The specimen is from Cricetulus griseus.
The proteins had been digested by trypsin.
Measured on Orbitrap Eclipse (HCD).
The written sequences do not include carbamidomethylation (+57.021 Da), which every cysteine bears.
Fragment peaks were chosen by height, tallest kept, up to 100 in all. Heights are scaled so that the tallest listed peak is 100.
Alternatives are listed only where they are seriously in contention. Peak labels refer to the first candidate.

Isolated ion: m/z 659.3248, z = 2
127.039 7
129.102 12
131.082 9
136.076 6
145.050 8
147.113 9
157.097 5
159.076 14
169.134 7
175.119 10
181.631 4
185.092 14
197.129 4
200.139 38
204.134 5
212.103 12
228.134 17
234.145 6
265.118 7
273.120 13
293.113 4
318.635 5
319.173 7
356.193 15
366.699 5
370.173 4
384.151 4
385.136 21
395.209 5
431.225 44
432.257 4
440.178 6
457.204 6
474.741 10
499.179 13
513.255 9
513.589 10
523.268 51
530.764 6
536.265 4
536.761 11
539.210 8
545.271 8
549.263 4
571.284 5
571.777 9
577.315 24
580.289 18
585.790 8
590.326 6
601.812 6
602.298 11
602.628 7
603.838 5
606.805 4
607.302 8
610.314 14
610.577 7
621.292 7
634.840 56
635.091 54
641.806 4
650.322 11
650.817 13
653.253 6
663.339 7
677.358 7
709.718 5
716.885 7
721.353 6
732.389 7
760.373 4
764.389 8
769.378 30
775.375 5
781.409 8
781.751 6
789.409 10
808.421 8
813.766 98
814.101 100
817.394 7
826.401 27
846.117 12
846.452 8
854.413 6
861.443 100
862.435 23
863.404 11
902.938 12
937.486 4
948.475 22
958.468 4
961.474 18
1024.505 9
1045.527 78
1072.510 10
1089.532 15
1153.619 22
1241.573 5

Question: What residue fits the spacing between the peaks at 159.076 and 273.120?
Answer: That is a gap of 114.044, so it matches asparagine (N) (residue mass 114.043).

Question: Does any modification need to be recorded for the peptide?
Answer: No, nothing to report.

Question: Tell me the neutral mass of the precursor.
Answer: Result 1316.635 Da; calc: (m/z − 1.00728) × 2.

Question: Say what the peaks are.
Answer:
861.443  y9
1045.527  y11
523.268  y11(2+)
431.225  y9(2+)
948.475  y10
580.289  y12(2+)
159.076  b2
273.120  b3
650.322  precursor-H2O(2+)
474.741  y10(2+)
175.119  y1
131.082  a2
571.777  y12-NH3(2+)
764.389  y8
677.358  y7
319.173  y3
457.204  b5
590.326  y6
440.178  b5-NH3
571.284  y12-H2O(2+)
606.805  y13-H2O(2+)
432.257  y4
370.173  b4

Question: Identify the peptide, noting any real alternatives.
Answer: SANPSPSSSALGSR - high, 99%
Further peaks fit a co-eluting peptide: NIQVSHQEFSK (2+), giving y1 147.113, b2 228.134, y2 234.145, b3 356.193, y6 775.375, y8 961.474, y9 1089.532